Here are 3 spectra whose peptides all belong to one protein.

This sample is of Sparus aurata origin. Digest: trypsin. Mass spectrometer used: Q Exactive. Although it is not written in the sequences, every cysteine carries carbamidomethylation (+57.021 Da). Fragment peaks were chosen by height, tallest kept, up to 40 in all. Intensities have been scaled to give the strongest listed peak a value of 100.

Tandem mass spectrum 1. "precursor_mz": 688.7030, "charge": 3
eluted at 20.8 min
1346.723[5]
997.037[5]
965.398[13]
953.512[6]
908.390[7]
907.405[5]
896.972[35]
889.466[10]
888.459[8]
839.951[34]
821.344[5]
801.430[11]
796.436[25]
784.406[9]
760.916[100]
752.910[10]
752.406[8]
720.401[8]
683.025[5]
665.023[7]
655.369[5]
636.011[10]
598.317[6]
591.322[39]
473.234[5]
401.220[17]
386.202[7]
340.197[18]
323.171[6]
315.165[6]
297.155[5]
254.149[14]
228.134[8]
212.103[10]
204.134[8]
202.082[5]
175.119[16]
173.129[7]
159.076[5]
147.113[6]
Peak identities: y1 (175.119) | y7 (801.430) | y7(2+) (401.220) | y11(2+) (591.322) | y12(2+) (655.369) | y14(2+) (760.916) | y15(2+) (796.436) | y16(2+) (839.951) | y17(2+) (896.972) | y17(3+) (598.317) | y18(2+) (953.512) | y18(3+) (636.011) | y19(2+) (997.037) | y19(3+) (665.023) | b2 (159.076) | b4 (386.202) | b5 (473.234) | y7-NH3 (784.406) | y14-NH3(2+) (752.406) | y17-NH3(2+) (888.459) | b3-H2O (254.149) | parent-NH3(3+) (683.025) | int. NS (202.082) | int. PN (212.103) | int. LN (228.134) | int. SLN-H2O (297.155) | int. SLN (315.165) | int. PNK (340.197) | y14-NH3(2+) 13C (752.910)
Leading candidate: ASLNSAPNKPSPVPTNTGRR (confidence 0.99)

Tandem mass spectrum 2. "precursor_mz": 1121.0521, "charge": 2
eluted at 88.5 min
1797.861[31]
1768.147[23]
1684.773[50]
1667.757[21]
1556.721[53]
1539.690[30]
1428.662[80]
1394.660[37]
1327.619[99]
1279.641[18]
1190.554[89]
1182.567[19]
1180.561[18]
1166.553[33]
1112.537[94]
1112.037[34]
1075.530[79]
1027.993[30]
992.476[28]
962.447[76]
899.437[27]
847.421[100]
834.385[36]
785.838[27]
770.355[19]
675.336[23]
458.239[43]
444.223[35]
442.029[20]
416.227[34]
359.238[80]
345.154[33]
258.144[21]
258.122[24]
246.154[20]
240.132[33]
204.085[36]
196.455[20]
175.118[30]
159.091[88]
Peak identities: y1 (175.118) | y2 (246.154) | y3 (359.238) | y6 (675.336) | y8 (847.421) | y9 (962.447) | y10 (1075.530) | y11 (1190.554) | y12 (1327.619) | y13 (1428.662) | y14 (1556.721) | y15 (1684.773) | y16 (1797.861) | y16(2+) (899.437) | y17(2+) (992.476) | y18(2+) (1027.993) | b3 (258.144) | b4 (444.223) | b10 (1166.553) | b11 (1279.641) | b12 (1394.660) | y14-NH3 (1539.690) | y14-NH3(2+) (770.355) | y15-NH3 (1667.757) | y15-NH3(2+) (834.385) | b3-H2O (240.132) | a4 (416.227) | parent-H2O(2+) (1112.037) | parent-NH3(2+) (1112.537) | int. AW (258.122) | int. SAW (345.154) | int. SAWL (458.239) | W immonium (159.091)
Leading candidate: VSAWLQQTHDIDATSNDLAR (confidence 0.99)

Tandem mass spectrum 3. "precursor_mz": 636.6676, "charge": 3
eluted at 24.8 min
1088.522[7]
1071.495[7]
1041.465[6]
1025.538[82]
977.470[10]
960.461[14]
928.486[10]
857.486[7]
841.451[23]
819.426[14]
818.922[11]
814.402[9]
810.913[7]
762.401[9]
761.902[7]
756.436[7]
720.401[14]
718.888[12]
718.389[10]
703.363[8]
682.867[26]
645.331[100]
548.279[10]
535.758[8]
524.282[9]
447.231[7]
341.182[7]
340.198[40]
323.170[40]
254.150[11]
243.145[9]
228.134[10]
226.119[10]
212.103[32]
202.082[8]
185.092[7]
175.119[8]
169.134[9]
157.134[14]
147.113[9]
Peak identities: y1 (175.119) | y4 (447.231) | y5 (548.279) | y6 (645.331) | y6(2+) (323.170) | y8 (841.451) | y9 (928.486) | y10 (1025.538) | y13(2+) (682.867) | y14(2+) (718.389) | y15(2+) (761.902) | y16(2+) (818.922) | b3-H2O (254.150) | int. PS (185.092) | int. NS (202.082) | int. PN (212.103) | int. LN (228.134) | int. NK (243.145) | int. PNK (340.198) | int. PNKPS (524.282) | y14(2+) 13C (718.888) | y15(2+) 13C (762.401) | y16(2+) 13C (819.426)
Leading candidate: ASLNSAPNKPSPVPTNTGR (confidence 0.99)

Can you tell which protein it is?
Oxysterol-binding protein (LOC115575913, A0A671TXE6).

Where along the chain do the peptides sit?
VSAWLQQTHDIDATSNDLAR (248-267), ASLNSAPNKPSPVPTNTGR (528-546), ASLNSAPNKPSPVPTNTGRR (528-547).

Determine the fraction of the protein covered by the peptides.
The protein has 927 residues and they cover 40 of them (4%).